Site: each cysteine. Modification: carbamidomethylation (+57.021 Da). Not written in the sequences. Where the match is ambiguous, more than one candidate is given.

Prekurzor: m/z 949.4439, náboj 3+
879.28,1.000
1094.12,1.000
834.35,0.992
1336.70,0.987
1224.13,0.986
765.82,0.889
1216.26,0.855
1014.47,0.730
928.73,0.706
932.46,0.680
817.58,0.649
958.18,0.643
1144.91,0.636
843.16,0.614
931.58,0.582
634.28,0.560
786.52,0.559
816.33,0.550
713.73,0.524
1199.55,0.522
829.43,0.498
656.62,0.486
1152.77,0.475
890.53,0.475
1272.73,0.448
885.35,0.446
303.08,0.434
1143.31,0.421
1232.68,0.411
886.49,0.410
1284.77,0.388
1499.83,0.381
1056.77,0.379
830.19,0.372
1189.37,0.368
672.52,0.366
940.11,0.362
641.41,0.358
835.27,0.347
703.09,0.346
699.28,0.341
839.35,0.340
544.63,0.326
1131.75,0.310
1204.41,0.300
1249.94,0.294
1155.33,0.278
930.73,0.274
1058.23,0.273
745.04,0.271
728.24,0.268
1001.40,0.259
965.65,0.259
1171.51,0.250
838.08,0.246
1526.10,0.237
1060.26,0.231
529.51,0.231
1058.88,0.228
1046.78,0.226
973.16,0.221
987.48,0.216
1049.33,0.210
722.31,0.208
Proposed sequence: SS(+79.97)GAYDASISAVQAM(+15.99)AALQQQQQLQR, 70% or SSGAY(+79.97)DASISAVQAM(+15.99)AALQQQQQLQR, 10% or S(+79.97)SGAYDASISAVQAM(+15.99)AALQQQQQLQR, 10%
The fragments leave the site open.
Annotation for the leading candidate: 303.08 is y2 | 634.28 is b7-H3PO4 | 672.52 is y5 | 765.82 is y13++ | 829.43 is y14++ | 834.35 is b9-H3PO4 | 835.27 is b9-H3PO4 iso1 | 839.35 is b17++ | 879.28 is y15++ | 928.73 is y7 | 932.46 is b9 | 958.18 is y17++ | 1001.40 is b10-H2O | 1014.47 is y18++ | 1049.33 is y19-H2O++ | 1056.77 is y8 | 1058.23 is y19++ | 1171.51 is b12-H2O | 1189.37 is b12 | 1216.26 is b23++ | 1232.68 is y22++ | 1272.73 is b24++ | 1336.70 is b25++

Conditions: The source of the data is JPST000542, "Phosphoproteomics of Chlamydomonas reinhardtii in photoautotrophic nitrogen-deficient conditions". Sample conditions: organism: Chlamydomonas reinhardtii; material: cells; medium: photoautotrophic, nitrogen-deficient, air with 5% CO2. The protein sample was treated with trypsin for digestion. Spectrometer: LTQ Orbitrap. Expect fragment mass errors of up to 0.5 m/z.